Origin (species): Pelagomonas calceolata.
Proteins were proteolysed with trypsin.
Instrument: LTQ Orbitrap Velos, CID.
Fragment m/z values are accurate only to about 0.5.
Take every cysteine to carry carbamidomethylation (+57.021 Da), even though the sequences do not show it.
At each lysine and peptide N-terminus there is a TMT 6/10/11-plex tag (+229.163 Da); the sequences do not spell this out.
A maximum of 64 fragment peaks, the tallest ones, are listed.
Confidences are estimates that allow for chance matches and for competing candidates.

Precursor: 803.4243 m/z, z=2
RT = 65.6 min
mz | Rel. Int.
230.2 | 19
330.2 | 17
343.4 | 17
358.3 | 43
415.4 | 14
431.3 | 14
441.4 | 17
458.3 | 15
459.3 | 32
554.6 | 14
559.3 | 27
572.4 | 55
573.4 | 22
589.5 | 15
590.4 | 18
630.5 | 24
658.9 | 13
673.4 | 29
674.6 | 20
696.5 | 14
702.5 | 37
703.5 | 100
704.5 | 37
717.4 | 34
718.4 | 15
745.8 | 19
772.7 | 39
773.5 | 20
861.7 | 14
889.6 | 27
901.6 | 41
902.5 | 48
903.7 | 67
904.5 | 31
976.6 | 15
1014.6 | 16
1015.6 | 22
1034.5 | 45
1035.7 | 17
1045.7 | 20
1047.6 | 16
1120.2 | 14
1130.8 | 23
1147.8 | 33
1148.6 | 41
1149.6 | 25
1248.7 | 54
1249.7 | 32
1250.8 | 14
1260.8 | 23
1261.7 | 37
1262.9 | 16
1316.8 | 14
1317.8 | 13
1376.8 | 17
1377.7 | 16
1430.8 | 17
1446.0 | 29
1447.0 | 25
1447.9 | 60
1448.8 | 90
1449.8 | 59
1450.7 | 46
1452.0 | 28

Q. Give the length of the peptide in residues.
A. Residue count: 11.

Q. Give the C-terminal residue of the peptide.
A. R, that is, arginine.

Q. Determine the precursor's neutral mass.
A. 1604.834 Da, which is the difference m/z − 1.00728 multiplied by 2.

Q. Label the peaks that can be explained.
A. 458.3 is y3 +WPR, 559.3 is y4 +T, 630.5 is y5 +A, 717.4 is y6 +S, 1034.5 is y8 +MW, 1147.8 is y9 +L, 1248.7 is y10 +T, 358.3 is b1 +Q, 459.3 is b2 +T, 572.4 is b3 +L, 703.5 is b4 +M, 889.6 is b5 +W, 976.6 is b6 +S, 1047.6 is b7 +A, 1148.6 is b8 +T, 1316.8 is b9-H2O, 330.2 is a1, 431.3 is a2, 441.4 is b2-H2O or y3-NH3, 573.4 is b3 isotope, 704.5 is b4 isotope, 718.4 is y6 isotope, 1035.7 is y8 isotope, 1149.6 is b8 isotope, 1249.7 is y10 isotope, 1317.8 is b9-H2O isotope

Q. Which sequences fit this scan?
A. QTLMWSATWPR (secure)

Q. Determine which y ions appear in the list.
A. y3, y4, y5, y6, y8, y9 and y10.

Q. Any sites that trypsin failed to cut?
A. No missed cleavages.

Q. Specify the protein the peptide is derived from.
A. Kinesin-like protein (PECAL_3P18540, A0A8J2WZ48), residues 725 to 735.

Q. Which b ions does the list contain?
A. b1, b2, b3, b4, b5, b6, b7 and b8.